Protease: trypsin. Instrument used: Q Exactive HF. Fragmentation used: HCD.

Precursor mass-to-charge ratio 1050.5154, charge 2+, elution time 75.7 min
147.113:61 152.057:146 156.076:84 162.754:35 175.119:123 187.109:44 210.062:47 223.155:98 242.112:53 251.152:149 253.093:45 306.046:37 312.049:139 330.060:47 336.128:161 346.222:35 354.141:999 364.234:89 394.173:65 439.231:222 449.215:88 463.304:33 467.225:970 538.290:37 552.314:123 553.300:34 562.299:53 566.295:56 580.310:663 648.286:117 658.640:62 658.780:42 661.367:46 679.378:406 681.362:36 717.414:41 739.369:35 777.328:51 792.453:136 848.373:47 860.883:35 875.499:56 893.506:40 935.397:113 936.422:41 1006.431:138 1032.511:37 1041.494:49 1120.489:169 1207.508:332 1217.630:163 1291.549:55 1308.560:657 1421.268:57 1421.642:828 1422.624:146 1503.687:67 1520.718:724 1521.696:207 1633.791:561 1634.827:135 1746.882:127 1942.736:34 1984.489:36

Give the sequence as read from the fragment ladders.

The precursor sits at m/z 1050.5154 with charge 2+, so the neutral mass is 2099.016 Da.

Beginning at water plus a proton (19.018), read the y ions from the C-terminus:
y1 175.119: +156.101 = R
y? 648.286: +473.167 = a gap, not read here
y? 777.328: +129.042 = E
y? 848.373: +71.045 = A
y? 935.397: +87.024 = S
y? 1006.431: +71.034 = A
y? 1120.489: +114.058 = N
y? 1207.508: +87.019 = S
y? 1308.560: +101.052 = T
y? 1421.642: +113.082 = L/I
y? 1520.718: +99.076 = V
y? 1633.791: +113.073 = L/I
y? 1746.882: +113.091 = L/I
MH+ - last y ion: 353.14 = a gap, not read here

With a proton (1.007) as the starting point, the b ladder from the N-terminus reads:
b? 354.141: +353.134 = a gap, not read here
b? 467.225: +113.084 = L/I
b? 580.310: +113.085 = L/I
b? 679.378: +99.068 = V
b? 792.453: +113.075 = L/I
b? 893.506: +101.053 = T

Together the steps give <353.134>LLVLTSNASAE<473.167>R, with each open stretch written as its mass. L stands for leucine or isoleucine, which have the same mass.

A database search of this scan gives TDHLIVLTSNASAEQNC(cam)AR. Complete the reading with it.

TDH weighs 353.134, for the gap of 353.134.
QNC(cam)A weighs 473.169, for the gap of 473.167.
Whole peptide: calculated 2099.007 Da, measured 2099.016.

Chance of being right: 0.99
Explained peaks: 175.119 = y1 +R | 648.286 = y5 | 777.328 = y6 +E | 848.373 = y7 +A | 935.397 = y8 +S | 1006.431 = y9 +A | 1120.489 = y10 +N | 1207.508 = y11 +S | 1308.560 = y12 +T | 1421.642 = y13 +L | 1520.718 = y14 +V | 1633.791 = y15 +I | 1746.882 = y16 +L | 354.141 = b3 +TDH | 467.225 = b4 +L | 580.310 = b5 +I | 679.378 = b6 +V | 792.453 = b7 +L | 893.506 = b8 +T | 1291.549 = y12-NH3 | 1503.687 = y14-NH3 | 336.128 = b3-H2O | 449.215 = b4-H2O | 562.299 = b5-H2O | 661.367 = b6-H2O | 875.499 = b8-H2O | 439.231 = a4 | 552.314 = a5 | 1041.494 = prec-H2O^2 | 223.155 = int. HL-CO | 251.152 = int. HL | 253.093 = int. DH | 364.234 = int. HLI | 463.304 = int. HLIV